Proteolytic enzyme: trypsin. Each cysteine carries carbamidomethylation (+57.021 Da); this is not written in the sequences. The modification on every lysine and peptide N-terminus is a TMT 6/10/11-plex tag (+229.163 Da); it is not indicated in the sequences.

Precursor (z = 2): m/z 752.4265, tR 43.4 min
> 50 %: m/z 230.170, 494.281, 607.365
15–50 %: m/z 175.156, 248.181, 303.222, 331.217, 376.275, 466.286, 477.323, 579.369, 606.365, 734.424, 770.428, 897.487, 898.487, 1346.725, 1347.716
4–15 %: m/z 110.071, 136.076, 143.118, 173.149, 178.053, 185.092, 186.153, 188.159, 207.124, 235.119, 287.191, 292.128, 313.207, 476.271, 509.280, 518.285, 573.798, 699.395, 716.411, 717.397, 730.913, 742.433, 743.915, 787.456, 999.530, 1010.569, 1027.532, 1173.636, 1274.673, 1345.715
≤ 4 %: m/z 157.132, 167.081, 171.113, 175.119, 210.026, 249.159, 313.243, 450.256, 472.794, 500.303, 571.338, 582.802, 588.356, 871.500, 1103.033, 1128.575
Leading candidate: TYLYQETK
Confidence: 0.99
Modifications: only the fixed ones; Molecular formula: C64[13C]8H112N12[15N]2O20; Calculated monoisotopic mass: 1502.8386 Da; Precursor mass error: -0.1 ppm; Matched intensity: 68%; Backbone bonds with an ion: 7 of 7; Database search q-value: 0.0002
Peak labels: tag ion 230.17, b2+ 494.28, b3+ 607.37, b1+ 331.22, y2+ 477.32, y1+ 376.28, y4+ 734.42, y3+ 606.37, b4+ 770.43, b5+ 898.49, y5+ 897.49, a1+ 303.22, a3+ 579.37, a2+ 466.29, y7+ 1173.64, y6+ 1010.57, b6+ 1027.53, imm. Y 136.08, y4-NH3+ 717.40, precursor-NH3++ 743.92, b2-H2O+ 476.27, a4+ 742.43, y4-H2O+ 716.41, int(YQ) 292.13, a6+ 999.53, y3-H2O+ 588.36, b7+ 1128.58